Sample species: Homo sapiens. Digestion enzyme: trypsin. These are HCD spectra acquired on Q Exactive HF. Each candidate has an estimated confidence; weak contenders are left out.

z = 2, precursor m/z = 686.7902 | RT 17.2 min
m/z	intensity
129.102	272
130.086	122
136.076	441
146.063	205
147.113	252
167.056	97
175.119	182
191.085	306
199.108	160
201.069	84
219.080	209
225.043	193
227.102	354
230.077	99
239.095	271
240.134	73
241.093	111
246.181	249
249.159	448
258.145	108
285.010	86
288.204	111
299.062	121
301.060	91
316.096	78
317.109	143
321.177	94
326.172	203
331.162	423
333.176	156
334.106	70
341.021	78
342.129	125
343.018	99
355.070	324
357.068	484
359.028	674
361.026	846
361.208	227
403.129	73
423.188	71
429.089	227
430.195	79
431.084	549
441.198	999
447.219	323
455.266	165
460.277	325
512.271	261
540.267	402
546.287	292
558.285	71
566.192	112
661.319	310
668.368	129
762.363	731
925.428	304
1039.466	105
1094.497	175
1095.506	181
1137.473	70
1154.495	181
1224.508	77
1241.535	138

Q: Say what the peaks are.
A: 129.102 = y1-H2O+, 130.086 = y1-NH3+, 136.076 = immonium Y, 147.113 = y1+, 191.085 = a2+, 201.069 = b2-H2O+, 219.080 = b2+, 258.145 = y2-H2O+, 316.096 = b3-H2O+, 317.109 = int. SDN, 331.162 = y6++, 333.176 = y3+, 334.106 = b3+, 430.195 = y4-NH3+, 447.219 = y4+, 546.287 = y5+, 661.319 = y6+, 762.363 = y7+, 925.428 = y8+, 1039.466 = y9+, 1137.473 = y10-NH3+, 1154.495 = y10+, 1224.508 = y11-NH3+, 1241.535 = y11+

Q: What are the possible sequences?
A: MSDNYTDVNGEK (confidence 0.99)

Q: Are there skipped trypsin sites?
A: None were missed.

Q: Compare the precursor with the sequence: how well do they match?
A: Calculated m/z 686.7879 implies an error of +3.3 ppm.

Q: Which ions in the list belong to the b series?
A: b2 and b3.

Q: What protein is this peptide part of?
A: Dysferlin (DYSF, O75923), residues 968 to 979.